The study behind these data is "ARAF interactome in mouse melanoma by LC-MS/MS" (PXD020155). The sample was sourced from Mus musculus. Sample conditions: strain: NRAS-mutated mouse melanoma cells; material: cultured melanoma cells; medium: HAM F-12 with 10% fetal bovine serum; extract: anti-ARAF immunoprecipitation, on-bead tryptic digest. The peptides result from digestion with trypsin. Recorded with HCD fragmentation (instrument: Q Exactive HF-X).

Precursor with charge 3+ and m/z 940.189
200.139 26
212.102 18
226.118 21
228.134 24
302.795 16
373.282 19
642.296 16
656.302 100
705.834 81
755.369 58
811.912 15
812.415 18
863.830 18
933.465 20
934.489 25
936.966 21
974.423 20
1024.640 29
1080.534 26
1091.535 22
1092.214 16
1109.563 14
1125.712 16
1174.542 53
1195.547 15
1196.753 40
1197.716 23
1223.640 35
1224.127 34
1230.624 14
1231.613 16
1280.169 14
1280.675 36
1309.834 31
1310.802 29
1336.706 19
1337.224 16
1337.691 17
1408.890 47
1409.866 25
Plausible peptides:
  DDIMRLDDTVHVVIATPGRILDLIK, probability 0.90
PTMs: none
Formula: C124H212N34O38S
Calculated mass: 2817.5422 Da
Bond coverage: 11 of 24
Precursor neutral mass: 2817.545 Da
Residues the ladder does not order: D1-D8, T9-V10, P17-D22
Identified fragments: {"b11^2": 656.302, "b12^2": 705.834, "b13^2": 755.369, "b10": 1174.542, "y13": 1408.890, "y11": 1196.753, "b23^2 13C": 1280.675, "b22^2": 1223.640, "y12": 1309.834, "y9": 1024.640, "b8": 974.423, "b24^2": 1336.706, "y3": 373.282, "b14^2 13C": 812.415, "y10": 1125.712, "b14^2": 811.912, "b23^2": 1280.169}